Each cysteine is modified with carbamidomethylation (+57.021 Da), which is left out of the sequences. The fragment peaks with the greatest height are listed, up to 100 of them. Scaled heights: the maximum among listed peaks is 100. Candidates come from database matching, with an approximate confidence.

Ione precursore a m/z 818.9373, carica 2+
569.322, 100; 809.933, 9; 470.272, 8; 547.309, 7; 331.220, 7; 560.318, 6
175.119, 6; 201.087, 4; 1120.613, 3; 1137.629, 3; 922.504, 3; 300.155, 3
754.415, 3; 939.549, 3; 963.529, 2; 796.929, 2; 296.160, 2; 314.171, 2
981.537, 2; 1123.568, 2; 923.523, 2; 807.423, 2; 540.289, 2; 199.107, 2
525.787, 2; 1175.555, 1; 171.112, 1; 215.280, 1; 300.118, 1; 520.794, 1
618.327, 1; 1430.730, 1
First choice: EALADPTPLTAPERR
Probability correct: 0.99
Modified residues: none; Formula: C70H117N21O24; Share of listed intensity explained: 86%; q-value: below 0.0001; Protein: DUF5926 domain-containing protein (FRAAL6720, Q0RB45); Protein positions: 278-292; Organism: Frankia alni; Order taken from the database: A4-D5, P8-E13
Fragment assignments: {"int PT-CO": 171.112, "y1": 175.119, "int PT": 199.107, "b2": 201.087, "b3-H2O": 296.160, "int LAD": 300.155, "b3": 314.171, "y2": 331.220, "y8^2+": 470.272, "y9^2+": 520.794, "y4-NH3": 540.289, "y10-H2O^2+": 560.318, "y10^2+": 569.322, "y11-NH3^2+": 618.327, "y14^2+": 754.415, "parent-H2O^2+": 809.933, "y8-NH3": 922.504, "y10-NH3": 1120.613, "y10": 1137.629}

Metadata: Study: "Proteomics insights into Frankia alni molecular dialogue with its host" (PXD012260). In terms of species, the sample is from Frankia alni ACN14a. The sample: strain: ACN14a. Cleaved with trypsin. Measurements were performed with Q Exactive as the instrument.